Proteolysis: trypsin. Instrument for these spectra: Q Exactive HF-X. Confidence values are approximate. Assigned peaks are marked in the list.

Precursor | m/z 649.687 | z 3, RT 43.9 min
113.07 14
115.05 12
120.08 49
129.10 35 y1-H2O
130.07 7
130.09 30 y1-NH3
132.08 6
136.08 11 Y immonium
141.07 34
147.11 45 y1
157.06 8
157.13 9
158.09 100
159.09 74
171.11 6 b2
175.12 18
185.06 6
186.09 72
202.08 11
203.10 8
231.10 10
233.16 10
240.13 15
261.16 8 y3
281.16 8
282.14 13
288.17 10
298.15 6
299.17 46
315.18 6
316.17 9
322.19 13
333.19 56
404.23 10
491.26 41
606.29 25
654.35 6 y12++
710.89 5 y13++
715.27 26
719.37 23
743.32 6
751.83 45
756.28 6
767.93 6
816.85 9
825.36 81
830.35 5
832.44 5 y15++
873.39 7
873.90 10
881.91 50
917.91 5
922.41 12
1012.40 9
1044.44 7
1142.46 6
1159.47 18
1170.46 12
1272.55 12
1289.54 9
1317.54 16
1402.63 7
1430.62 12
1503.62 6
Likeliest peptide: IGLNELYNGQKLETIGGK
Estimated probability: 0.90
Not ruled out: none close
Mods: none; Elemental formula: C86H143N23O28; Monoisotopic mass: 1946.0473 Da; Backbone bonds with an ion: 6 of 17; Observed mass: 1946.039 Da